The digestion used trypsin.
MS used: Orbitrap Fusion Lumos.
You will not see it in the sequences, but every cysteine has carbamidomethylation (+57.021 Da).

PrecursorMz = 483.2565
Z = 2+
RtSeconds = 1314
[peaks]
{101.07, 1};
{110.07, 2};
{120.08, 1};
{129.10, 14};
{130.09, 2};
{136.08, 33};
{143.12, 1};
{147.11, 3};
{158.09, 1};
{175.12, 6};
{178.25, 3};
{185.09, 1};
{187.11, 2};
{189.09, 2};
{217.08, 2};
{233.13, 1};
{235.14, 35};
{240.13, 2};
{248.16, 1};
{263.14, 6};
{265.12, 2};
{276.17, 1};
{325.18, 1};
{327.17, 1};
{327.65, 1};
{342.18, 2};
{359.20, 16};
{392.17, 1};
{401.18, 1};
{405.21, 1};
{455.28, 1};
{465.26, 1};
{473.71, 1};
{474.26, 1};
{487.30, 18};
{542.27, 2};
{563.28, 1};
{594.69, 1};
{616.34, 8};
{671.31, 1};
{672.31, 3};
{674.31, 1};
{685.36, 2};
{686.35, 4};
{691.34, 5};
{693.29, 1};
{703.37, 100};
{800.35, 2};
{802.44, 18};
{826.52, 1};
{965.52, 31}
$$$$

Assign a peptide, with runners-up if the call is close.
YVSEKPSR
Assignment confidence: 99%
Alternative assignments: none close

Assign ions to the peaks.
y1+: 175.12
y3+: 359.20
y4+: 487.30
y5+: 616.34
y6+: 703.37
y7+: 802.44
b2+: 263.14
y1-NH3+: 158.09
y3-NH3+: 342.18
y6-H2O+: 685.36
b6-H2O+: 686.35
a2+: 235.14
precursor-H2O++: 474.26
internal PS: 185.09
internal VS: 187.11
internal SE-CO: 189.09
internal SE: 217.08
immonium Y: 136.08

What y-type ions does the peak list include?
y1, y3, y4, y5, y6 and y7.

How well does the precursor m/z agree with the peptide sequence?
With a calculated m/z of 483.2562, the error comes to +0.7 ppm.